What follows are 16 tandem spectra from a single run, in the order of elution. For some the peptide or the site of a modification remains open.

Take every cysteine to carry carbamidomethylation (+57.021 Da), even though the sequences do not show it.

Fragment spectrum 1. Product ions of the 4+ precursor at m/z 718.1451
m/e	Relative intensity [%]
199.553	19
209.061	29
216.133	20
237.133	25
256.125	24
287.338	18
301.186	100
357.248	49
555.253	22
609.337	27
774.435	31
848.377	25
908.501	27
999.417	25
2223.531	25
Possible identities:
1. ATTVHVAIDPTSKPSDLARPGHIFPLK picked at isotope +1 (prob. 60%)
Precursor neutral mass: 2868.551 Da (M+1 peak)
Assigned peaks: 357.248 = y3, 774.435 = y14 2+, 609.337 = b6, 908.501 = b9, 256.125 = b3-H2O

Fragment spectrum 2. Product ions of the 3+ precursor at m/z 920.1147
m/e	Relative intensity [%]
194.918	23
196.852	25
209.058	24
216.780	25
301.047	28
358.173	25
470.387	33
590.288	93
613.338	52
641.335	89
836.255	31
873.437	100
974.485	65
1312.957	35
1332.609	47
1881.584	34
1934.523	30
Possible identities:
1. RQEQVPQSTWALGWDTPSVPSSSGR picked at isotope +2 (prob. 60%)
Precursor neutral mass: 2757.322 Da (M+2 peak)
Assigned peaks: 590.288 = y6, 873.437 = y9, 974.485 = y10, 1332.609 = y13, 641.335 = b5, 613.338 = a5

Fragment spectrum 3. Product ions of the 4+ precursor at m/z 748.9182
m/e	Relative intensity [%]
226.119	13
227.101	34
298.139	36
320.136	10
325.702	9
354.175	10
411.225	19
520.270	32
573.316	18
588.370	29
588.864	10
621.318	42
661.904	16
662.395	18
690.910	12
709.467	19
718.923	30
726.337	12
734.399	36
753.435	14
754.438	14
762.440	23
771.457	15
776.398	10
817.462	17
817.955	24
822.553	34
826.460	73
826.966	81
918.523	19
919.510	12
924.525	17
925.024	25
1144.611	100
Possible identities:
1. KTRPIILPQQFGGSQPVPEALLTGSQTK picked at isotope +1 (prob. 90%)
Intensity explained: 84%
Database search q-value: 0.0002
Precursor neutral mass: 2991.644 Da (M+1 peak)
Residues the ladder does not order: K1-I6, P8-Q10, P16-V17, P18-E19, A20-L21, G24-K28
Assigned peaks: 520.270 = y5, 621.318 = y6, 734.399 = y7, 918.523 = y9, 1144.611 = y11, 709.467 = b6, 822.553 = b7, 588.370 = b10 2+, 661.904 = b11 2+, 718.923 = b13 2+, 762.440 = b14 2+, 826.460 = b15 2+, 924.525 = b17 2+, 753.435 = b21 3+, 817.462 = b15-H2O 2+, 817.955 = b15-NH3 2+, 226.119 = internal PQ, 227.101 = internal PE, 298.139 = internal PEA, 354.175 = internal PQQ, 411.225 = internal PEAL, 826.966 = b15 2+ iso1, 925.024 = b17 2+ iso1

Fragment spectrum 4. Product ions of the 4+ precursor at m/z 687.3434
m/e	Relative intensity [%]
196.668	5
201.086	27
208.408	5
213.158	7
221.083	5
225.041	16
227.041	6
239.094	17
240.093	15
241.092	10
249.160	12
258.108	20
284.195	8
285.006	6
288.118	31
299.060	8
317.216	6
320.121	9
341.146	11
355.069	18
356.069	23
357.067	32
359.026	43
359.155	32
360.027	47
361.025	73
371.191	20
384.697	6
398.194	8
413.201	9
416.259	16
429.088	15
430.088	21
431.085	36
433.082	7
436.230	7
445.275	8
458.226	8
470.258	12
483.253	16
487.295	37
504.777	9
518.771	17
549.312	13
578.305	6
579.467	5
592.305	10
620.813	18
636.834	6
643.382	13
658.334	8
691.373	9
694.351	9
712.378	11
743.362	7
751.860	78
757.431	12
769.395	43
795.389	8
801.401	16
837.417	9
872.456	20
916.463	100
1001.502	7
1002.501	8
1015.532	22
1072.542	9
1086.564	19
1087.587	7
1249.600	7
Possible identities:
1. RLLCDHLGAFGFDVAAEDNGVAGLAR picked at isotope +2 (prob. 99%)
Intensity explained: 27%
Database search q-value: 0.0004
Precursor neutral mass: 2745.344 Da (M+2 peak)
Residues the ladder does not order: R1-D5, L7-G8, G20-V21, G23-R26
Assigned peaks: 416.259 = y4, 487.295 = y5, 643.382 = y7, 757.431 = y8, 872.456 = y9, 1001.502 = y10, 1072.542 = y11, 658.334 = b5, 795.389 = b6, 398.194 = b6 2+, 483.253 = b8 2+, 518.771 = b9 2+, 592.305 = b10 2+, 620.813 = b11 2+, 694.351 = b12 2+, 751.860 = b13 2+, 801.401 = b14 2+, 743.362 = b13-NH3 2+, 371.191 = internal VAAE, 1002.501 = y10 iso1

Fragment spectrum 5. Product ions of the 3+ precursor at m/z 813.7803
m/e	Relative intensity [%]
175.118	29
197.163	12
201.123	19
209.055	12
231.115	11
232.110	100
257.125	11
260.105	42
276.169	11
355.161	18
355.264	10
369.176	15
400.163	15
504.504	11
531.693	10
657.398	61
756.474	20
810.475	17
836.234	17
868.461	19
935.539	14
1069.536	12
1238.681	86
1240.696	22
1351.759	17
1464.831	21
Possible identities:
1. CVSALDSLKLIPEQQVGVNIVR picked at isotope +1 (prob. 90%)
Intensity explained: 69%
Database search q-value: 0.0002
Precursor neutral mass: 2438.319 Da (M+1 peak)
Residues the ladder does not order: C1-V2, S3-K9, P12-Q15, G17-V21
Assigned peaks: 175.118 = y1, 657.398 = y6, 756.474 = y7, 1238.681 = y11, 1351.759 = y12, 1464.831 = y13, 260.105 = b2, 400.163 = b4-H2O, 232.110 = a2, 201.123 = internal SL, 257.125 = internal QQ, 355.161 = internal PEQ

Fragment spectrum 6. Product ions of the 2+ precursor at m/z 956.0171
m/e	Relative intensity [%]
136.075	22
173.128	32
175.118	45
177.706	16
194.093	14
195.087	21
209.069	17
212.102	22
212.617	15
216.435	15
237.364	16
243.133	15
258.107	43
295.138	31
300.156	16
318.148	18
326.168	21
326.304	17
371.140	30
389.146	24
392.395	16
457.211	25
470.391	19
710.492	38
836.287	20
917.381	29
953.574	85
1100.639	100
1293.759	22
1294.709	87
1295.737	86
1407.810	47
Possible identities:
1. EGAMLLGHFGGEPVLLIR picked at isotope +2 (prob. 90%)
Intensity explained: 53%
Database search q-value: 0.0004
Precursor neutral mass: 1910.020 Da (M+2 peak)
Residues the ladder does not order: E1-A3, G7-H8, G10-E12, P13-I17
Assigned peaks: 175.118 = y1, 710.492 = y6, 953.574 = y9, 1100.639 = y10, 1294.709 = y12, 1407.810 = y13, 258.107 = b3, 389.146 = b4, 371.140 = b4-H2O, 195.087 = internal GH, 326.168 = internal EPV

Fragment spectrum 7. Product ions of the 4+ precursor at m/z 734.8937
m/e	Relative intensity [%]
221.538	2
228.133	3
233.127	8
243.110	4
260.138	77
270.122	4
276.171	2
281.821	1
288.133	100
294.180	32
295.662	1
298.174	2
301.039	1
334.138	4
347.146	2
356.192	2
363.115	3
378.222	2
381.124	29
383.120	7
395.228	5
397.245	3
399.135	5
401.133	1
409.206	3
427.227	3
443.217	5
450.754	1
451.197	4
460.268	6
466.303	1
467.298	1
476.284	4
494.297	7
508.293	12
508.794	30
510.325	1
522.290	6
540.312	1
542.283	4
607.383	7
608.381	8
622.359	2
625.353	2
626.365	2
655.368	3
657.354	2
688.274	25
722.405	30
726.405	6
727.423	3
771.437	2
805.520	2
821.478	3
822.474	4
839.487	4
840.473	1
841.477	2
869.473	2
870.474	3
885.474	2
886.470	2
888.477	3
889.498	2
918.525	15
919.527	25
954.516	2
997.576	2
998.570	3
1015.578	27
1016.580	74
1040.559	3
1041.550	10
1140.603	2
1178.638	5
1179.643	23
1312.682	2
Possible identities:
1. INQALKDTVGIGIAETGNVSDIAIVHMR picked at isotope +1 (prob. 75%)
2. INQALKDTVGIGIAETGN[Deamidated]VSDIAIVHMR (prob. 10%)
The extra dalton could be deamidation or an isotope peak.
Precursor neutral mass: 2935.546 Da (M+1 peak)
Assigned peaks (top candidate): 443.217 = y3, 542.283 = y4, 655.368 = y5, 726.405 = y6, 839.487 = y7, 954.516 = y8, 1041.550 = y9, 1140.603 = y10, 228.133 = b2, 356.192 = b3, 427.227 = b4, 540.312 = b5, 1040.559 = b10

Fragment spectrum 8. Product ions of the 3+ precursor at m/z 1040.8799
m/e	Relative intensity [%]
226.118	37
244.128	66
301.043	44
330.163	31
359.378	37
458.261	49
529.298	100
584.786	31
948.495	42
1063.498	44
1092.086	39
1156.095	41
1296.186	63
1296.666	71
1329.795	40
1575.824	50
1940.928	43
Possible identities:
1. TLDKAPAIAAQ[Deamidated]VDLHGAASLLDLGGGPGTYAR (prob. 40%)
2. TLDKAPAIAAQVDLHGAASLLDLGGGPGTYAR picked at isotope +1 (prob. 15%)
The extra dalton could be deamidation or an isotope peak.
Precursor neutral mass: 3119.618 Da
Assigned peaks (top candidate): 948.495 = y10, 1063.498 = y11, 1575.824 = y17, 1156.095 = y24 2+, 1296.666 = y27 2+, 330.163 = b3, 458.261 = b4, 529.298 = b5, 244.128 = internal DK

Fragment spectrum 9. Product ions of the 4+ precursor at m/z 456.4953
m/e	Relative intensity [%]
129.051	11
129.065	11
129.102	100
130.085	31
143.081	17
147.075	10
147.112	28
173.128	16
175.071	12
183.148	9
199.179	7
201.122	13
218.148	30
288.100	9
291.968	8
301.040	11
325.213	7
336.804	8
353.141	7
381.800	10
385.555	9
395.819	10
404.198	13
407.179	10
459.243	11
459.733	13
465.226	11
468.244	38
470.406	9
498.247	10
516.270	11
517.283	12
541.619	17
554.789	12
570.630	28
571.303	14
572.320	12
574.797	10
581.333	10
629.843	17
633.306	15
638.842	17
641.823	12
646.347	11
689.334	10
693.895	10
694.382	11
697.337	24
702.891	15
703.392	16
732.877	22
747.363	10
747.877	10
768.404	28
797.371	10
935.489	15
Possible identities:
1. ISSMKDLLPILEQVAK with a calcium ion in place of two protons (+37.947 Da) (unlocalised) (prob. 90%)
Precursor neutral mass: 1821.952 Da
Assigned peaks: 147.112 = y1, 218.148 = y2, 935.489 = y8, 468.244 = y8 2+, 581.333 = y10 2+, 638.842 = y11 2+, 702.891 = y12 2+, 768.404 = y13 2+, 541.619 = y14 3+, 570.630 = y15 3+, 201.122 = b2, 129.102 = y1-H2O, 130.085 = y1-NH3, 459.243 = y8-H2O 2+, 459.733 = y8-NH3 2+, 516.270 = y9-NH3 2+, 572.320 = y10-H2O 2+, 629.843 = y11-H2O 2+, 694.382 = y12-NH3 2+, 173.128 = a2, 147.075 = internal SS-CO, 175.071 = internal SS, 703.392 = y12 2+ iso1

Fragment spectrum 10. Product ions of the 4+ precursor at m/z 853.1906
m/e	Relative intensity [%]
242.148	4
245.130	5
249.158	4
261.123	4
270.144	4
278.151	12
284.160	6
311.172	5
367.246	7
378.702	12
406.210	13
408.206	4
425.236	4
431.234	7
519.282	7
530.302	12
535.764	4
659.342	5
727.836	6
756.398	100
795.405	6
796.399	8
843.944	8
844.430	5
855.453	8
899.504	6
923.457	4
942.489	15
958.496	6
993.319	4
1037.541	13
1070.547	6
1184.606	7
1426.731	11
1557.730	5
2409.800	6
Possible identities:
1. LM[Oxidation]NTLKQEDGLNDLSATVTYLQSVPEVNAAR picked at isotope +3 (prob. 80%)
2. LM[Oxidation]NTLKQEDGLN[Deamidated]DLSATVTYLQSVPEVNAAR picked at isotope +2 (prob. 5%)
The extra dalton could be deamidation or an isotope peak.
Precursor neutral mass: 3408.733 Da (M+3 peak)
Assigned peaks (top candidate): 431.234 = y4, 530.302 = y5, 659.342 = y6, 756.398 = y7, 378.702 = y7 2+, 855.453 = y8, 942.489 = y9, 1070.547 = y10, 261.123 = b2, 242.148 = internal LQ, 284.160 = internal SVP, 425.236 = internal VPEV

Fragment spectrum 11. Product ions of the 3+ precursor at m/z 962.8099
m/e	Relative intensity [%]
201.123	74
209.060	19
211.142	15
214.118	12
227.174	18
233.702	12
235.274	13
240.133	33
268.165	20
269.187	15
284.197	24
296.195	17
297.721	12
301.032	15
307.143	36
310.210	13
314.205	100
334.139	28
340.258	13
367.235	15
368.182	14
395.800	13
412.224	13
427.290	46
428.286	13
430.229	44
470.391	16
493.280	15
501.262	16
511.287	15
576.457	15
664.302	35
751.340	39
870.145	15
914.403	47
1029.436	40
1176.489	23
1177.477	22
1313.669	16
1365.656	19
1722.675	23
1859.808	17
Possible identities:
1. SILLIGSGPIVIGQACEFDYSGTQACK picked at isotope +2 (prob. 80%)
2. SILLIGSGPIVIGQ[Deamidated]ACEFDYSGTQACK picked at isotope +1 (prob. 5%)
The extra dalton could be deamidation or an isotope peak.
Precursor neutral mass: 2885.408 Da (M+2 peak)
Assigned peaks (top candidate): 307.143 = y2, 664.302 = y6, 751.340 = y7, 914.403 = y8, 1029.436 = y9, 1176.489 = y10, 201.123 = b2, 314.205 = b3, 427.290 = b4, 296.195 = b3-H2O, 211.142 = internal PI, 227.174 = internal IL, 268.165 = internal GPI, 284.197 = internal LIG, 310.210 = internal PIV, 340.258 = internal ILL, 367.235 = internal GPIV

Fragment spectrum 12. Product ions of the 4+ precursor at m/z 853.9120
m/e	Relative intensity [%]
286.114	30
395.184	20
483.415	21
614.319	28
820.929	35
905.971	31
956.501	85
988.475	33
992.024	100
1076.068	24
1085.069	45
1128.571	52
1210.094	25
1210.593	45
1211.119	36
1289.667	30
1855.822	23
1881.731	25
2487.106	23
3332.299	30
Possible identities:
1. GNNVTDFSGTYSWATAVSHTELGRLEAGPFAR picked at isotope +1 (prob. 90%)
Intensity explained: 64%
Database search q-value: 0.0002
Precursor neutral mass: 3411.619 Da (M+1 peak)
Residues the ladder does not order: G1-N3, V4-T10, A16-V17, S18-R32
Assigned peaks: 820.929 = y15 2+, 905.971 = y17 2+, 956.501 = y18 2+, 992.024 = y19 2+, 1085.069 = y20 2+, 1128.571 = y21 2+, 1210.094 = y22 2+, 286.114 = b3, 1076.068 = y20-H2O 2+, 1210.593 = y22 2+ iso1

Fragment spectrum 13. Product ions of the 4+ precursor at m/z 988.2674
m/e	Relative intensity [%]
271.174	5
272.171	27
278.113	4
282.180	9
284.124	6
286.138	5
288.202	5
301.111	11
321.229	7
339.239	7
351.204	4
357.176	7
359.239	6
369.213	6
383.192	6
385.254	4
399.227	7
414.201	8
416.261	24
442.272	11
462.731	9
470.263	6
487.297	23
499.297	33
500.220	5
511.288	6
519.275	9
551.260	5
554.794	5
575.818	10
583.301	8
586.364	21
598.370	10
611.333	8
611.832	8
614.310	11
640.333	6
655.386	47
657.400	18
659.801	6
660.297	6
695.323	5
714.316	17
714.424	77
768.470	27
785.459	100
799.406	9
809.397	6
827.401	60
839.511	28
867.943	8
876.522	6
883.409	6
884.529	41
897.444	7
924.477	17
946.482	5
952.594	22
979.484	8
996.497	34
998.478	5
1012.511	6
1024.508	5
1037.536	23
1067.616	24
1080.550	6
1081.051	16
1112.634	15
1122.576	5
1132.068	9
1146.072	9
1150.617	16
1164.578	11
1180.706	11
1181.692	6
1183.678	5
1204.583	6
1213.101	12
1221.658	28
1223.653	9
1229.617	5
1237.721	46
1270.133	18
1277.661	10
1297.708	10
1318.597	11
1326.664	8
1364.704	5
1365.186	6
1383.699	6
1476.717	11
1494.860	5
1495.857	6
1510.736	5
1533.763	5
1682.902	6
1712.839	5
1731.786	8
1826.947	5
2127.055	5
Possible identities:
1. LQGDHYIPIIAPIGTDREGNTYNINADLVAGAVAGALR picked at isotope +1 (prob. 98%)
Intensity explained: 53%
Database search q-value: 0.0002
Precursor neutral mass: 3949.040 Da (M+1 peak)
Residues the ladder does not order: L1-D4, P12-N20, T21-Y22, L37-R38
Assigned peaks: 288.202 = y2, 359.239 = y3, 416.261 = y4, 487.297 = y5, 586.364 = y6, 657.400 = y7, 714.424 = y8, 785.459 = y9, 884.529 = y10, 1112.634 = y12, 1183.678 = y13, 1297.708 = y14, 1364.704 = y27 2+, 414.201 = b4, 551.260 = b5, 714.316 = b6, 827.401 = b7, 462.731 = b8 2+, 1037.536 = b9, 519.275 = b9 2+, 1150.617 = b10, 575.818 = b10 2+, 1221.658 = b11, 611.333 = b11 2+, 1081.051 = b20 2+, 1213.101 = b22 2+, 1270.133 = b23 2+, 1326.664 = b24 2+, 1383.699 = b25 2+, 946.482 = b26 3+, 1476.717 = b27 2+, 399.227 = y4-NH3, 470.263 = y5-NH3, 809.397 = b7-H2O, 1122.576 = b21-H2O 2+, 1204.583 = b22-NH3 2+, 271.174 = a3, 799.406 = a7, 278.113 = internal YN, 282.180 = internal IAP, 301.111 = internal QGD, 369.213 = internal PIGT, 611.832 = b11 2+ iso1

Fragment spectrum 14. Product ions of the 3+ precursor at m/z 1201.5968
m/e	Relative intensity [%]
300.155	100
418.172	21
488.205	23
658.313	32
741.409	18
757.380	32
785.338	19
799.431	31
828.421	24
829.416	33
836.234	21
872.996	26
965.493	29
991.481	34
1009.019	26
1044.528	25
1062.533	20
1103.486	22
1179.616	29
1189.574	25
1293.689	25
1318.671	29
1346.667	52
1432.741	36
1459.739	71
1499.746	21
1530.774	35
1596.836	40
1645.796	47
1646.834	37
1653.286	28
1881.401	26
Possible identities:
1. TDRDGLVAYNAGLIADKLEALSAVQMTGQEGNPSP picked at isotope +1 (prob. 85%)
Intensity explained: 56%
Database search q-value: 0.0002
Precursor neutral mass: 3601.769 Da (M+1 peak)
Residues the ladder does not order: T1-D4, G5-L6, N10-L13, K17-A23, V24-T27, G28-N32, P33-P35
Assigned peaks: 300.155 = y3, 785.338 = y8, 488.205 = b4, 658.313 = b6, 757.380 = b7, 828.421 = b8, 991.481 = b9, 1346.667 = b13, 1459.739 = b14, 1530.774 = b15, 1645.796 = b16, 1179.616 = b23 2+, 1318.671 = a13, 418.172 = internal QMTG, 829.416 = b8 iso1

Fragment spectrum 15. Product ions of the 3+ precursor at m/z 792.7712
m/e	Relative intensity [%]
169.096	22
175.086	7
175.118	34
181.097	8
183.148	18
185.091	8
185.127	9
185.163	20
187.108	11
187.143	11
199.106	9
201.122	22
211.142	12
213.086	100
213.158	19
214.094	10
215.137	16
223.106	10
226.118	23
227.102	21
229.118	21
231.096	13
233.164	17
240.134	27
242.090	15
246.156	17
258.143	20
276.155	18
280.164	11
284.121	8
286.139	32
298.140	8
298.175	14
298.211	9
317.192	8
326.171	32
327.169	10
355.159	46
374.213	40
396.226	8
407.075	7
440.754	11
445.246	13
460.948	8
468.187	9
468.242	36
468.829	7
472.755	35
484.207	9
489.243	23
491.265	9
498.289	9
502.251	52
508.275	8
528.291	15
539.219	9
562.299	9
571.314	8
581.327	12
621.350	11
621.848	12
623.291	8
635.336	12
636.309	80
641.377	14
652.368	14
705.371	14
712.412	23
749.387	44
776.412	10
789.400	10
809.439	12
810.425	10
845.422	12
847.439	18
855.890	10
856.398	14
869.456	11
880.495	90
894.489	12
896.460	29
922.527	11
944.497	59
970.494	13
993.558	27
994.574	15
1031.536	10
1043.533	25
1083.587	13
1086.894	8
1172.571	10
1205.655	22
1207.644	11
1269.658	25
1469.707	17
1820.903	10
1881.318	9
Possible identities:
1. VLEPQELLALPDLPAALM[Oxidation]QAAR picked at isotope +1 (prob. 99%)
Intensity explained: 27%
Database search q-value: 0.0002
Precursor neutral mass: 2375.292 Da (M+1 peak)
Residues the ladder does not order: V1-L2, E3-L7, P11-L13, L17-M18
Assigned peaks: 175.118 = y1, 246.156 = y2, 317.192 = y3, 445.246 = y4, 705.371 = y6, 776.412 = y7, 847.439 = y8, 944.497 = y9, 472.755 = y9 2+, 1269.658 = y12, 635.336 = y12 2+, 213.158 = b2, 809.439 = b7, 922.527 = b8, 993.558 = b9, 528.291 = y5-CH4SO, 712.412 = y7-CH4SO, 880.495 = y9-CH4SO, 440.754 = y9-CH4SO 2+, 1205.655 = y12-CH4SO, 185.163 = a2

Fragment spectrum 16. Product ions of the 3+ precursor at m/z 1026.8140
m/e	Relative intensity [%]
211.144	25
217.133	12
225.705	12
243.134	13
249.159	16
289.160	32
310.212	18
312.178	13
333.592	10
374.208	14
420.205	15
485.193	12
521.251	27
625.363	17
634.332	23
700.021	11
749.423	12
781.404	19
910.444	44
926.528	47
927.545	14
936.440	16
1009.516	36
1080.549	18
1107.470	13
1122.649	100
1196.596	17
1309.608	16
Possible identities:
1. LYPIVYEQQSDSACLDNAVEFLTMGGR picked at isotope +2 (prob. 85%)
Intensity explained: 51%
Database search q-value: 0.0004
Precursor neutral mass: 3077.420 Da (M+2 peak)
Residues the ladder does not order: L1-P3, I4-Y6, E7-L15, D16-N17, G25-R27
Assigned peaks: 289.160 = y3, 420.205 = y4, 521.251 = y5, 634.332 = y6, 781.404 = y7, 910.444 = y8, 1009.516 = y9, 1080.549 = y10, 1309.608 = y12, 374.208 = b3, 749.423 = b6, 249.159 = a2, 211.144 = internal PI, 310.212 = internal PIV

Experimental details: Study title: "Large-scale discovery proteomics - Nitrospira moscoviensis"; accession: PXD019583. The biological material was derived from Nitrospira moscoviensis. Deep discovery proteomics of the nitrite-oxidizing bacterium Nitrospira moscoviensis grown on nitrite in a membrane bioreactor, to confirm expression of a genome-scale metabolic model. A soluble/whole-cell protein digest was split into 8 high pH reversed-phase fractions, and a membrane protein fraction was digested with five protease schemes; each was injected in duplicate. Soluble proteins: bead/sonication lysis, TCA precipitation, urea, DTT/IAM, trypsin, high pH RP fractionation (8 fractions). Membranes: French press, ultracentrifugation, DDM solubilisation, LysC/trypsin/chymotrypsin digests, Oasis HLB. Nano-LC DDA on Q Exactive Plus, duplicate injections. Sample details: run type: fraction series; strain: M-1; genome: NZ_CP011801.1; material: cells; medium: NOB mineral salts medium with nitrite; setting: membrane bioreactor, steady state; extract: soluble protein fraction, high pH reversed-phase fractionated; fraction: high pH fraction 7. Digestion of the proteins employed trypsin.